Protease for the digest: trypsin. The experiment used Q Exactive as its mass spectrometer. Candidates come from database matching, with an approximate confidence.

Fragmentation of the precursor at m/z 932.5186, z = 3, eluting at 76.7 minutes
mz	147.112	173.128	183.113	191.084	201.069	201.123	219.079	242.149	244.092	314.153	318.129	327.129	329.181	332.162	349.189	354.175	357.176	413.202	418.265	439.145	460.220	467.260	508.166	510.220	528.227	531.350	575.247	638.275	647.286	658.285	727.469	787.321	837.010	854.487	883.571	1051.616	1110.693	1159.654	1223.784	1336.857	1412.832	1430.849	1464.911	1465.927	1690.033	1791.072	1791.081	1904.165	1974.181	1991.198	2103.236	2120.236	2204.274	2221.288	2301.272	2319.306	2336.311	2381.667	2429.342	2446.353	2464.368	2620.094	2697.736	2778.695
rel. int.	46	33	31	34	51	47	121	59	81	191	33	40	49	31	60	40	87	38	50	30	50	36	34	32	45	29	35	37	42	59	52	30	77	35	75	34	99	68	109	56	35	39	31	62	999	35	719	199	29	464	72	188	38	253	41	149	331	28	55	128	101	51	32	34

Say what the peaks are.
147.112 (y1) | 191.084 (a2) | 201.069 (b2-H2O) | 201.123 (y4-NH3++) | 219.079 (b2) | 242.149 (int IQ) | 244.092 (int QD) | 314.153 (b3-H2O) | 318.129 (int TES) | 329.181 (int SIQ) | 332.162 (b3) | 354.175 (int PQQ) | 357.176 (int IQD) | 418.265 (y4) | 460.220 (b4) | 467.260 (int PQQL) | 531.350 (y5) | 575.247 (b5) | 658.285 (b6-H2O) | 727.469 (y7) | 787.321 (b7-H2O) | 837.010 (y15-NH3++) | 883.571 (y8) | 1051.616 (y19-H2O++) | 1110.693 (y10) | 1159.654 (y21-H2O++) | 1223.784 (y11) | 1336.857 (y12) | 1464.911 (y13) | 1690.033 (y15) | 1791.081 (y16) | 1904.165 (y17) | 1974.181 (y18-NH3) | 1991.198 (y18) | 2120.236 (y19) | 2204.274 (y20-NH3) | 2221.288 (y20) | 2336.311 (y21) | 2446.353 (y22-H2O) | 2464.368 (y22)

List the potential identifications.
MSIQDTESITPQQLINIRPVIASIK
Confidence: 99%

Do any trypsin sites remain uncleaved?
Zero.